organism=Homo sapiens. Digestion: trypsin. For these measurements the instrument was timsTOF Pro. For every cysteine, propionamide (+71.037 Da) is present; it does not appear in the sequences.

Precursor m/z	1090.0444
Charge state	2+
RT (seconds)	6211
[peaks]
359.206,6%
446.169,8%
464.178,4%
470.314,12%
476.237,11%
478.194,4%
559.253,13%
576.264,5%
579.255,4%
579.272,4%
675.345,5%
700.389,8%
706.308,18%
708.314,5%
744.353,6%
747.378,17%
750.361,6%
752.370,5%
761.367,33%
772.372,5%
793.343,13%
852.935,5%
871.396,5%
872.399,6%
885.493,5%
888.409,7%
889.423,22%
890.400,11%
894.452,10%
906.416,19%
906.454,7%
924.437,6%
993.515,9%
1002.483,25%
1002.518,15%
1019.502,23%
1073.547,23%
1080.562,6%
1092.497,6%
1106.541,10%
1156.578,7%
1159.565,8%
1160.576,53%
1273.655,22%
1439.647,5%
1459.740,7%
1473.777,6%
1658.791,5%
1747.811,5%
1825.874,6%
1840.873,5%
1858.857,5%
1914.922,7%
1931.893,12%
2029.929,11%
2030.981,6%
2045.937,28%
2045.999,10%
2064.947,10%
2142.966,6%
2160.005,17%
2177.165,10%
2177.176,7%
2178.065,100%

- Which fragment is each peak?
  476.237 y4, 761.367 y7, 889.423 y8, 1002.518 y9, 1073.547 y10, 1160.576 y11, 1273.655 y12, 1473.777 y14, 464.178 b4, 706.308 b6, 793.343 b7, 906.416 b8, 1019.502 b9, 1106.541 b10, 744.353 y7-NH3, 872.399 y8-NH3, 446.169 b4-H2O, 559.253 b5-H2O, 888.409 b8-H2O, 1002.483 b9-NH3, 1159.565 b11-H2O

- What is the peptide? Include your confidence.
  NFDSLESLISAIQGDIEEAK
Certainty: near certain, 99%
Other candidates: none found